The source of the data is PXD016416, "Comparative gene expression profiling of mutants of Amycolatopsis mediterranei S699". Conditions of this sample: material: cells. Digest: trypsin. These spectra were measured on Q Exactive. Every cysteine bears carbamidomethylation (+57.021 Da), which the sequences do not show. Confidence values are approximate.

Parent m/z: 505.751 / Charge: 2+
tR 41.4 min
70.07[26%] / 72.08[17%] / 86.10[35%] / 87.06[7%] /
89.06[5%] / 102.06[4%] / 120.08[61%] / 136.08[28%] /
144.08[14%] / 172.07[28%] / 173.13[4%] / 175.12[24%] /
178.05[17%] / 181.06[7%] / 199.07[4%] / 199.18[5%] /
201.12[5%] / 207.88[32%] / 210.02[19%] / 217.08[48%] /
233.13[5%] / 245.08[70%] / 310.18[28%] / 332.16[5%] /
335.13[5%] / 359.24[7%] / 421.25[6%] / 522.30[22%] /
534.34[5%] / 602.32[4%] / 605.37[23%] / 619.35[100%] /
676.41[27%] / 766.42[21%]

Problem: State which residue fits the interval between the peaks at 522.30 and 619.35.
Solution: The gap amounts to 97.05; the matching residue is proline (P) at residue mass 97.05.

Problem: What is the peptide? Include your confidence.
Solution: DEFPYAIR [confident]

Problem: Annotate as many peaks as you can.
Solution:
ion	m/z
y1	175.12
y3	359.24
y4	522.30
y5	619.35
y5(2+)	310.18
y6	766.42
b2	245.08
a2	217.08
PYA internal	332.16
immonium P	70.07
immonium L/I	86.10
immonium E	102.06
immonium F	120.08
immonium Y	136.08

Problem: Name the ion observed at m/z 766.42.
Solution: At m/z 766.42 the ion is y6, which denotes the last 6 residues (FPYAIR), charge 1+.

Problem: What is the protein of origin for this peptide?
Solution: Polyribonucleotide nucleotidyltransferase (pnp, A0A9R0UBP2), residues 450 to 457.